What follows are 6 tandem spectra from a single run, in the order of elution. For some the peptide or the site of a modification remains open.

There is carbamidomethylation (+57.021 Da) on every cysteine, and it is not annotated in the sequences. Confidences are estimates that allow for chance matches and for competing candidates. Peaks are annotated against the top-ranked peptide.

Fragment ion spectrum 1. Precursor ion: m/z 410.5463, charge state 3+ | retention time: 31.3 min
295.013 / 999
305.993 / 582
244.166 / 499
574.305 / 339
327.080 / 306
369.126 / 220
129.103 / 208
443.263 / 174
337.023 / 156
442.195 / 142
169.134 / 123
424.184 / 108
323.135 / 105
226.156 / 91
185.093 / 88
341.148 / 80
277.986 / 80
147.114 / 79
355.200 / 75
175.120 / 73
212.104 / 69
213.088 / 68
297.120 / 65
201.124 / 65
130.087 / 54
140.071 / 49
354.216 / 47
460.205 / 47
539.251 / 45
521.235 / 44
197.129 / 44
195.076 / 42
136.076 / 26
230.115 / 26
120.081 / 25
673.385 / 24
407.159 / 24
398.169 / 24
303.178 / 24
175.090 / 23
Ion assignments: y1 +K 147.114, y2 +P 244.166, y4 +AQ 443.263, y5 +M 574.305, b4 460.205, y1-H2O 129.103, y1-NH3 130.087, y2-H2O 226.156, y3-H2O 354.216, y3-NH3 355.200, b2-H2O 213.088, b3-H2O 341.148, b4-H2O 442.195, b5-H2O 539.251
Best match: ETQTPVMAQPK [0.99]
Formula: C52H88N14O18S | Calculated mass: 1228.6122 Da | Intensity explained: 36% | Bonds covered: 5 of 10

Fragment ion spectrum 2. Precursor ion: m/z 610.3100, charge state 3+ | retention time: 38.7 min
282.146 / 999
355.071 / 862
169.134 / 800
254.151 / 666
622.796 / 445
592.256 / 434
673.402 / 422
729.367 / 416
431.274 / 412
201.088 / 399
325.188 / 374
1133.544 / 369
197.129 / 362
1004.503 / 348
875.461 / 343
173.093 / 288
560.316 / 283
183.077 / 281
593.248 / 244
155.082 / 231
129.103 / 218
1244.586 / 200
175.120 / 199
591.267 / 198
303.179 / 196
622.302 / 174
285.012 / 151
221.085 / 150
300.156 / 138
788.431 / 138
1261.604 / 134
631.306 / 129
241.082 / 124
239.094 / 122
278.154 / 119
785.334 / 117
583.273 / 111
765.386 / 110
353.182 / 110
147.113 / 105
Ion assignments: y1 +R 175.120, y13 2+ 765.386, b2 +EA 201.088, b3 +V 300.156, b2-H2O 183.077, b3-H2O 282.146, b4-H2O 353.182, a2 173.093
Best match: EAVAPVQ(+0.98)EESDLEKKR [0.55] or EAVAPVQEESDLEKKR as its M+1 isotope [0.05]
Either deamidation, or the instrument picked a heavier isotope.

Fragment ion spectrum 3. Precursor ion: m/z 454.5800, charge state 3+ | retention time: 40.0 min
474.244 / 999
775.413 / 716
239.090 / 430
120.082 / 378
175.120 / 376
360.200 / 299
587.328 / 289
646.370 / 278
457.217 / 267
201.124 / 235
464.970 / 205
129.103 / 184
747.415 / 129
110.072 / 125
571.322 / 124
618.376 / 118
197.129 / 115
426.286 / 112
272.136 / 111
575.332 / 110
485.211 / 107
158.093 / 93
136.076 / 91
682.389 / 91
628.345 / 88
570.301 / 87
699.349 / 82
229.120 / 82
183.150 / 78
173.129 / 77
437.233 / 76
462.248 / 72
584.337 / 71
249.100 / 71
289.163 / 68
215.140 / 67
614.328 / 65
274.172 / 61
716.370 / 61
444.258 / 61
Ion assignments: y1 +R 175.120, y2 +N 289.163, y3 +A 360.200, y4 +N 474.244, y5 +I 587.328, y6 +E 716.370, b4 462.248, b5 +L 575.332, b6 +A 646.370, b7 +E 775.413, y1-NH3 158.093, y2-NH3 272.136, y4-NH3 457.217, y5-NH3 570.301, y6-NH3 699.349, a6 618.376, a7 747.415, int(TL-H2O) 197.129, int(TL) 215.140, F immonium 120.082
Best match: FGRTLAEINANR [0.90]
Formula: C58H96N20O18 | Calculated mass: 1360.7211 Da | Intensity explained: 66% | Bonds covered: 8 of 11

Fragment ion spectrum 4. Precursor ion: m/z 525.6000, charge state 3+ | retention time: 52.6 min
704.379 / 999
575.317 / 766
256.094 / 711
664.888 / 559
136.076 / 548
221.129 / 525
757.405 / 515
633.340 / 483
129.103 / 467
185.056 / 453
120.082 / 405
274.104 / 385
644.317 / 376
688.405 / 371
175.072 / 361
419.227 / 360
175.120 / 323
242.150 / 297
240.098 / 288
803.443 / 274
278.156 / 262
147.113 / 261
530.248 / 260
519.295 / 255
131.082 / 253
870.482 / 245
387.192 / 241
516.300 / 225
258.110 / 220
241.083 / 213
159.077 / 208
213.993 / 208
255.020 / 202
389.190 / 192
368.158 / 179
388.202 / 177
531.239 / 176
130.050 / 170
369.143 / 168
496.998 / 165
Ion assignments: y1 +K 147.113, y2 +M 278.156, y4 +LQ 519.295, y5 +N 633.340, y6 +A 704.379, y7 +V 803.443, b3 +DSA 274.104, b4 +I 387.192, y1-H2O 129.103, y3-H2O 388.202, y3-NH3 389.190, b2-H2O 185.056, b3-H2O 256.094, a2 175.072
Best match: DSAIQQ(+0.98)QVANLQMK [0.35] or DSAIQ(+0.98)QQVANLQMK [0.30] or DSAIQQQ(+0.98)VANLQMK [0.30]
Localization is not certain.

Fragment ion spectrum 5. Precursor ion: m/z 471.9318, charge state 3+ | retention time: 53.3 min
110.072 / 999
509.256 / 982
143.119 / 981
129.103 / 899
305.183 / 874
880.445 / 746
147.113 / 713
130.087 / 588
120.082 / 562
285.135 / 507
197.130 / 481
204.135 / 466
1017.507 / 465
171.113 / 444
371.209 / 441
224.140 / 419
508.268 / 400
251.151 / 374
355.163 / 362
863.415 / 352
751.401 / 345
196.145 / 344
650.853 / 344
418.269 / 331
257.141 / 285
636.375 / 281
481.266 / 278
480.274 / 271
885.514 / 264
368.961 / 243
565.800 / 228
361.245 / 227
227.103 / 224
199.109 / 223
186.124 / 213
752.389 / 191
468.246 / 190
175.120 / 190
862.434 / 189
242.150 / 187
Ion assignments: y1 +K 147.113, y3 +TL 361.245, y5 +FQ 636.375, y6 +N(+0.98) 751.401, y7 +E 880.445, y8 +H 1017.507, y8 2+ 509.256, y9 2+ +L 565.800, y11 2+ +GI 650.853, b2 +IG 171.113, y1-H2O 129.103, y1-NH3 130.087, y7-H2O 862.434, y7-NH3 863.415, a2 143.119, int(LH) 251.151, H immonium 110.072, F immonium 120.082
Best match: IGILHEN(+0.98)FQTLK [0.95] or IGILHENFQ(+0.98)TLK [0.05]
Localization is not certain.
Formula: C65H104N16O19 | Calculated mass: 1412.7664 Da | Intensity explained: 57% | Bonds covered: 9 of 11

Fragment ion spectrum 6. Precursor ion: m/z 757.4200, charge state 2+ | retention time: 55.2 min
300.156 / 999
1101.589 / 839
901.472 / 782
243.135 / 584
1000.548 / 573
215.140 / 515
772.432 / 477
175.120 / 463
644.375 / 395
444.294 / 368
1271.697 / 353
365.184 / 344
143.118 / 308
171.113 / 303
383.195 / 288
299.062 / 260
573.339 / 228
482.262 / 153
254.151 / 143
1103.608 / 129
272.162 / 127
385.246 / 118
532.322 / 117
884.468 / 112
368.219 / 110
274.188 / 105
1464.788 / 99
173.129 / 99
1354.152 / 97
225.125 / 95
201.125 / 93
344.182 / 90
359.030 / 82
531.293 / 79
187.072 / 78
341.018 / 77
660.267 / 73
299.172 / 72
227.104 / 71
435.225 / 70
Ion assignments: y1 +R 175.120, y2 +V 274.188, y4 +AV 444.294, y5 +E 573.339, y6 +A 644.375, y7 +Q 772.432, y8 +E 901.472, y9 +V 1000.548, y10 +T 1101.589, y12 +GL 1271.697, b2 +IQ(+0.98) 243.135, b3 +G 300.156, b2-H2O 225.125, a2 215.140, a3 272.162, int(GL-CO) 143.118, int(GL) 171.113, int(TV-CO) 173.129, int(Q(+0.98)G) 187.072, int(TV) 201.125
Best match: IQ(+0.98)GLTVEQAEAVVR [0.99]
Formula: C65H112N18O23 | Calculated mass: 1512.8148 Da | Intensity explained: 75% | Bonds covered: 11 of 13

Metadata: The material is from Homo sapiens. Protease: trypsin. These are HCD spectra.